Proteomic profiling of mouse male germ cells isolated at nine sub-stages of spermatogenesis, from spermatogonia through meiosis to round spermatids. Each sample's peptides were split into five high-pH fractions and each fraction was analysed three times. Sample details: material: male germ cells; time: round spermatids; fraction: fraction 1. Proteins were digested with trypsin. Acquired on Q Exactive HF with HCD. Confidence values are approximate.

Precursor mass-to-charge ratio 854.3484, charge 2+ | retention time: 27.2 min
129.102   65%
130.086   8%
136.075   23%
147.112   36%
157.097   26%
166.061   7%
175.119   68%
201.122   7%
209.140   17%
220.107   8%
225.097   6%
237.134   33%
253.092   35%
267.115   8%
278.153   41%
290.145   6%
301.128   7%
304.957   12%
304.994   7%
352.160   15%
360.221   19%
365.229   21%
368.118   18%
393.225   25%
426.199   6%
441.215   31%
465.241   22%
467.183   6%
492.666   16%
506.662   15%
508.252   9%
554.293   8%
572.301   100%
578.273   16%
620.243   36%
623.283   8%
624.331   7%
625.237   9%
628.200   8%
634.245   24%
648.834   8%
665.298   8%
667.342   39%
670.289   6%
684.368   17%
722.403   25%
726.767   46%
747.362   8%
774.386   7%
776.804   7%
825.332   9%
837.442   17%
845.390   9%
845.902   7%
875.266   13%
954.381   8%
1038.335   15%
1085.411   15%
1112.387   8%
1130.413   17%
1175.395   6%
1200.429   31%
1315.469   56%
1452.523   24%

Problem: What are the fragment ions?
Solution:
m/z 129.102: a2
m/z 130.086: y1-NH3
m/z 136.075: imm. Y
m/z 147.112: y1
m/z 157.097: b2
m/z 209.140: int VH-CO
m/z 225.097: int SH
m/z 237.134: int VH
m/z 253.092: int HD
m/z 278.153: y2
m/z 301.128: int HY
m/z 352.160: int VHD
m/z 365.229: a4
m/z 368.118: int HDD
m/z 393.225: b4
m/z 441.215: y3
m/z 467.183: int VHDD
m/z 508.252: b5
m/z 578.273: y4
m/z 623.283: b6
m/z 625.237: b11-H2O++
m/z 634.245: b11++
m/z 665.298: y5
m/z 726.767: y11++
m/z 825.332: y6
m/z 954.381: y7
m/z 1085.411: y8
m/z 1130.413: b10
m/z 1200.429: y9
m/z 1315.469: y10
m/z 1452.523: y11

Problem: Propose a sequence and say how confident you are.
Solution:
1. GVVHDDMEC[Carbamidomethyl]SHYMK 99%